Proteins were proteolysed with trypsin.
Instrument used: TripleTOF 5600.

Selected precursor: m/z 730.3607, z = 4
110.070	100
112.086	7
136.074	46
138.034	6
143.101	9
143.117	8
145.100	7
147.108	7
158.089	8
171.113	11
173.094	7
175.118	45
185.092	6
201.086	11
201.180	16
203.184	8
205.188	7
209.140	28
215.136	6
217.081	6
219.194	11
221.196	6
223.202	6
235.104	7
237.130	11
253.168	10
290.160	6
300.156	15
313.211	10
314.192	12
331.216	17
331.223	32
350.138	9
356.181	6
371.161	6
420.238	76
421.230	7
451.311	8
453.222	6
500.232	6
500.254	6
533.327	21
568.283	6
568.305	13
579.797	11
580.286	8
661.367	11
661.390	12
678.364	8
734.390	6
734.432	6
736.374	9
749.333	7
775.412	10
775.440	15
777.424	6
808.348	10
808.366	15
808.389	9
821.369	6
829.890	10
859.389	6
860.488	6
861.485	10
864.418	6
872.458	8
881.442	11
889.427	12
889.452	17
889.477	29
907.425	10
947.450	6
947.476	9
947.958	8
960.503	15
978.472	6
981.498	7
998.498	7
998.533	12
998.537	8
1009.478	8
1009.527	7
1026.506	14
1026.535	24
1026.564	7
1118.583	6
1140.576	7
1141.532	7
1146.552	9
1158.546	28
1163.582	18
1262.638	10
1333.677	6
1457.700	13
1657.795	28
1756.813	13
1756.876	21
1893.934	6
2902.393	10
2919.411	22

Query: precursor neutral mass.
Multiplying (m/z − 1.00728) by 4 gives a neutral mass of 2917.414 Da.

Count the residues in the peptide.
Length: 22 residues.

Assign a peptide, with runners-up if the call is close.
(itraq8)-DLQNNHHVAEIADYAVSEYNRR - 99%

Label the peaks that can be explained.
175.118 y1 | 331.223 y2 | 420.238 b1 | 533.327 b2 | 661.390 b3 | 775.412 b4 | 889.477 b5 | 1026.535 b6 | 1163.582 b7 | 1262.638 b8 | 1333.677 b9 | 881.442 b13(2+) | 998.498 b15(2+) | 158.089 y1-NH3 | 313.211 y2-H2O | 314.192 y2-NH3 | 872.458 b5-NH3 | 1146.552 b7-NH3 | 998.533 a6 | 300.156 VAE internal | 110.070 immonium H | 112.086 immonium R-NH3 | 136.074 immonium Y

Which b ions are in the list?
b1, b2, b3, b4, b5, b6, b7, b8, b9, b13 and b15.